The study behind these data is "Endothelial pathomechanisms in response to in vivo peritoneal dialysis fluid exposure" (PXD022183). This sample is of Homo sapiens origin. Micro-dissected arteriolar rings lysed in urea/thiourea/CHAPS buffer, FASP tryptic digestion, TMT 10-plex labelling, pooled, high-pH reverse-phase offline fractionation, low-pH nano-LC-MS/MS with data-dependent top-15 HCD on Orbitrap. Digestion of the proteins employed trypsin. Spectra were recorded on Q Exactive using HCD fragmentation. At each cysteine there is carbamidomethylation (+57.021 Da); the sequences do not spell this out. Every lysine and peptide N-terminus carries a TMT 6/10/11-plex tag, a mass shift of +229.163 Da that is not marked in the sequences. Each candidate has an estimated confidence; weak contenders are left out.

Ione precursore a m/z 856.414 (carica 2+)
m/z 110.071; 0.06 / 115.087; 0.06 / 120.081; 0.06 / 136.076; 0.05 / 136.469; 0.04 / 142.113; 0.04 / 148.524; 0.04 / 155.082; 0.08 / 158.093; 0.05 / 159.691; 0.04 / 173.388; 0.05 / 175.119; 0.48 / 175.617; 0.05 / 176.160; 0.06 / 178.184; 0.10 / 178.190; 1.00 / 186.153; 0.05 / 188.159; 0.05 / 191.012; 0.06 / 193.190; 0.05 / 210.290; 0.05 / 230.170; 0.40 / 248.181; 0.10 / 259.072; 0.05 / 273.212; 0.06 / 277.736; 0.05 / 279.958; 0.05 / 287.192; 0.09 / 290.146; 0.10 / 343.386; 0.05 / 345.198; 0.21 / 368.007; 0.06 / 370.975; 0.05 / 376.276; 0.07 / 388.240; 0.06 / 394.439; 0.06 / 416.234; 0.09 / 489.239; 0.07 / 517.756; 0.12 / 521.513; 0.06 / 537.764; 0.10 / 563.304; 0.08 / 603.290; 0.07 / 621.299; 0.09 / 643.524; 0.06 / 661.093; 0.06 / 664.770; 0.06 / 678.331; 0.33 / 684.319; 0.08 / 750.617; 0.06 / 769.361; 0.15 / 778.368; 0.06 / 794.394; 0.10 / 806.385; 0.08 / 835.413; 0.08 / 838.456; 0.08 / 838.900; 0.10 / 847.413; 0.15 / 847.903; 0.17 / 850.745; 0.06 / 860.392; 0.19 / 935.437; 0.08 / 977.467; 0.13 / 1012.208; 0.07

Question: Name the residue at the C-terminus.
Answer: Arginine, symbol R.

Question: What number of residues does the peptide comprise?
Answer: Peptide length = 13 residues.

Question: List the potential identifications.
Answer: DAFDAGERPSFDR 0.99

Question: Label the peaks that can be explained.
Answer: {"y1+": 175.119, "cleaved tag": 230.170, "b4+": 678.331, "b1+": 345.198, "p-NH3++": 847.903, "b12++": 769.361, "p-H2O++": 847.413, "y9++": 517.756, "y2+": 290.146, "b2+": 416.234, "y5+": 621.299, "y12++": 684.319, "b3+": 563.304, "b6+": 806.385, "b7+": 935.437, "y5-H2O+": 603.290, "imm(F)": 120.081, "a2+": 388.240, "y1-NH3+": 158.093}

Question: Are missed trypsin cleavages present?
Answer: No site was missed.

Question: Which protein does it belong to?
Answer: Rho GTPase-activating protein 25 (ARHGAP25, P42331), residues 212 to 224.